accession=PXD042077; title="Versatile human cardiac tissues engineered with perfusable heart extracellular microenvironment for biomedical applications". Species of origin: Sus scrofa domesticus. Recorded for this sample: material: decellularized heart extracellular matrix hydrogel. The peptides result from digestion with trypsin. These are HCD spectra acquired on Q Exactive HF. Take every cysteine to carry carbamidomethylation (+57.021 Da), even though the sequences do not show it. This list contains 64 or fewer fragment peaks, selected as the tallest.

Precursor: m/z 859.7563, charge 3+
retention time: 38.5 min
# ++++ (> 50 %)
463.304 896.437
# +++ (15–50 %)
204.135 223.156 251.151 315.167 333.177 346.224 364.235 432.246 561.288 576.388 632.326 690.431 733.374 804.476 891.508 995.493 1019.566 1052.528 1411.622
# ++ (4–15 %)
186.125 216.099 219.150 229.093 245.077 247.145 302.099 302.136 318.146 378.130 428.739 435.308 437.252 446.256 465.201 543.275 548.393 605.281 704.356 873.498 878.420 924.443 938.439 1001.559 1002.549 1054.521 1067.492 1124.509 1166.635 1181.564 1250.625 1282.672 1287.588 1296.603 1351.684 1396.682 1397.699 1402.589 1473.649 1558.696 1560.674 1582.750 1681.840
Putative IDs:
1. HILVINNSQFDDEGVYTAEVEGK (99%)
Modifications: none
Elemental formula: C113H173N29O40
Monoisotopic mass: 2576.2395 Da
Error: +3.0 ppm
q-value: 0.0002
Fragment matches: y2-H2O at 186.125; y2 at 204.135; internal SQ at 216.099; a2 at 223.156; internal NN at 229.093; internal DE at 245.077; b2 at 251.151; internal DEG at 302.099; internal TAE at 302.136; y3-H2O at 315.167; y3 at 333.177; b3-H2O at 346.224; b3 at 364.235; internal FDD at 378.130; y4 at 432.246; a4 at 435.308; b8-H2O²⁺ at 437.252; b8²⁺ at 446.256; b4 at 463.304; internal YTAE at 465.201; y5-H2O at 543.275; a5 at 548.393; y5 at 561.288; b5 at 576.388; y6 at 632.326; b6 at 690.431; y7 at 733.374; b7 at 804.476; b8-H2O at 873.498; y8-H2O at 878.420; b8 at 891.508; y8 at 896.437; b9-H2O at 1001.559; b9 at 1019.566; y10 at 1052.528; b10 at 1166.635; y11 at 1181.564; y12 at 1296.603; b12 at 1396.682; y13 at 1411.622; y14 at 1558.696; b14 at 1582.750